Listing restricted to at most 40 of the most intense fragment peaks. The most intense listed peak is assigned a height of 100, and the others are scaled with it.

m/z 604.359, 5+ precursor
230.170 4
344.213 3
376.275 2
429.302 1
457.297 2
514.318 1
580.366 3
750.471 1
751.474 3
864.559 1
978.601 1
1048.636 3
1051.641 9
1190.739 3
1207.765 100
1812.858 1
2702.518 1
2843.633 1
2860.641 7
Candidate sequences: {"[TMT6plex]-LK[TMT6plex]TEAEIALK[TMT6plex]EK[TMT6plex]EAENER": "low, 60%"}
Measured neutral mass: 3016.759 Da
Peak identities: b17 = 2843.633, b4-17^2 = 457.297, whole tag = 230.170

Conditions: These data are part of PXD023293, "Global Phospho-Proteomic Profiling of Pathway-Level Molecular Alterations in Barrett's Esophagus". The analysed material came from Homo sapiens. Recorded for this sample: material: esophageal biopsy; multiplexed: Barrett's esophagus, paired adjacent normal and non-Barrett's control biopsies. Digested with trypsin. Acquisition instrument: Q Exactive HF-X. Processing: isotope clusters collapsed and converted to charge 1; other peaks left as measured.